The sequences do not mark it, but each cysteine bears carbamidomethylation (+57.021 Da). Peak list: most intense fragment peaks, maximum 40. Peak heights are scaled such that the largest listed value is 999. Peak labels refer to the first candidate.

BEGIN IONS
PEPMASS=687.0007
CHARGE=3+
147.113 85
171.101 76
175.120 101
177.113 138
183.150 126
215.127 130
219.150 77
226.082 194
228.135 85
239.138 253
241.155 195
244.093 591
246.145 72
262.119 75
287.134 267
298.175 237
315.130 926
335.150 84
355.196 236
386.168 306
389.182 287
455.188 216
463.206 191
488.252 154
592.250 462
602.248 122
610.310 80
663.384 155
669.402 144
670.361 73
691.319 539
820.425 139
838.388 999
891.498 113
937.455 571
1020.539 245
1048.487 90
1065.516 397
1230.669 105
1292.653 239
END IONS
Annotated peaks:
- y(1), 175.120
- b(2)-H2O, 226.082
- int. QV, 228.135
- b(2), 244.093
- int. FGG, 262.119
- a(3), 287.134
- b(3), 315.130
- y(2), 335.150
- b(4), 386.168
- b(5)-H2O, 455.188
- y(3), 463.206
- y(4), 592.250
- y(5), 691.319
- y(6), 838.388
- y(7), 937.455
- y(8)-NH3, 1048.487
- y(8), 1065.516
- y(11), 1292.653
Potential peptides:
1. (fo)-TNAASFFGGLQVFVEQCR, 85%
Mods: formylation on the N-terminus; Calculated mass: 2057.9629 Da; Error: +8.4 ppm; Cleavages seen: 12 of 17; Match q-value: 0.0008

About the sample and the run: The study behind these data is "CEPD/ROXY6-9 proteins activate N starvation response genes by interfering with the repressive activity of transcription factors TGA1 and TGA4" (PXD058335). The sample comes from Arabidopsis thaliana. Experimental condition: strain: Col-0; material: root; treatment: biotin 150 µM, 1 h; extract: streptavidin pull-down of biotinylated proteins. The enzyme used for digestion was trypsin. The measurements were made on Q Exactive HF. These are deconvoluted peaks, so an ion of higher charge, the precursor included, can appear at its 1+ m/z.